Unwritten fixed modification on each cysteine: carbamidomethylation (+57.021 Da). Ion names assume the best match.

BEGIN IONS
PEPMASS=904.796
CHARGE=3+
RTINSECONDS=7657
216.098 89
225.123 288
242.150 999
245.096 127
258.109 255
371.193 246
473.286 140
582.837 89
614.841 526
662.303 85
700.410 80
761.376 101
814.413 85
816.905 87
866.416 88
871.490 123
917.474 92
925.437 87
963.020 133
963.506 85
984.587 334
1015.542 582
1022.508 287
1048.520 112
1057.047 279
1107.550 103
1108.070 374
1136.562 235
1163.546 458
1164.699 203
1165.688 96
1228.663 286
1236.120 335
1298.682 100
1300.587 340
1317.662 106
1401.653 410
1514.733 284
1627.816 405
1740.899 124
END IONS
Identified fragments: 225.123: b2-17, 242.150: b2, 258.109: int. QE, 371.193: b3, 662.303: y6, 761.376: y7, 814.413: y15(2+), 917.474: y9, 963.020: y18(2+), 1048.520: y10, 1057.047: y20(2+), 1163.546: y11, 1236.120: y23(2+), 1300.587: y12, 1401.653: y13, 1514.733: y14, 1627.816: y15, 1740.899: y16
First choice: LQEQTGMALILITHDMGVVAETADR
Probability correct: 0.99
Also possible: n/a
Modifications: none | Chemical formula: C115H194N32O39S2 | Bonds covered: 14 of 24 | From protein: ABC transporter related protein (Pden_1668, A1B2M1) | Protein positions: 199-223 | Precursor neutral mass: 2711.366 Da

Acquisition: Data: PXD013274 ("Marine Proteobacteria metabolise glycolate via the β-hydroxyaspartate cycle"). Biological source: Paracoccus denitrificans PD1222. Experimental condition: strain: PD1222; material: cells; time: mid-exponential phase; extract: SDS lysate, tryptic peptides (SP3). Digestion enzyme: trypsin. The peptides were measured on Q Exactive.